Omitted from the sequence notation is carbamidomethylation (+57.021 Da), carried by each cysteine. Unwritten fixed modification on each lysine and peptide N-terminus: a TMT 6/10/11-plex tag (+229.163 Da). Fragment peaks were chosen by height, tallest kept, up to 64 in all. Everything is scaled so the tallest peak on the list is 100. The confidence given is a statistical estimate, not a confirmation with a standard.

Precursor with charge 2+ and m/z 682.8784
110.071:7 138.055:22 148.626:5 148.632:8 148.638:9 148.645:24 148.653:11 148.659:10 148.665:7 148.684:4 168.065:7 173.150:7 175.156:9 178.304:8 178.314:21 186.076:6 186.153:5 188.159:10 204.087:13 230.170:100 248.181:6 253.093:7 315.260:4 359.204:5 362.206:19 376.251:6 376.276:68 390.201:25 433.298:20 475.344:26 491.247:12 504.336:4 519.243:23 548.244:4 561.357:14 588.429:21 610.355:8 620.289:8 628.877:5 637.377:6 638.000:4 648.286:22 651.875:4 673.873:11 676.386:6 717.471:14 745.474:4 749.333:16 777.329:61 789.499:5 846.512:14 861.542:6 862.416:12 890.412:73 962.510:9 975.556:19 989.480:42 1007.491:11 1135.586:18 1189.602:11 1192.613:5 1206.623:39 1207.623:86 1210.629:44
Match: CEEELVK
Confidence in the match: secure
Modifications: only the fixed ones; Mass error: -0.0 ppm; Bonds covered: 6 of 6; Observed mass: 1363.742 Da
Labelled peaks: 230.170 -> whole tag, 362.206 -> a1, 376.276 -> y1, 390.201 -> b1, 475.344 -> y2, 491.247 -> a2, 519.243 -> b2, 588.429 -> y3, 620.289 -> a3, 648.286 -> b3, 673.873 -> precursor-H2O++, 717.471 -> y4, 749.333 -> a4, 777.329 -> b4, 846.512 -> y5, 862.416 -> a5, 890.412 -> b5, 975.556 -> y6, 989.480 -> b6

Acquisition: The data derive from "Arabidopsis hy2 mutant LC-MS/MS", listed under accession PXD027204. The sample was taken from Arabidopsis thaliana. Sample conditions: strain: Col-4; material: seedlings; genotype: wild type; medium: half-strength Murashige and Skoog, 1% sucrose, agar; fraction: 5. Cleavage enzyme: trypsin. Note that the data were acquired on Orbitrap Fusion Lumos with HCD fragmentation.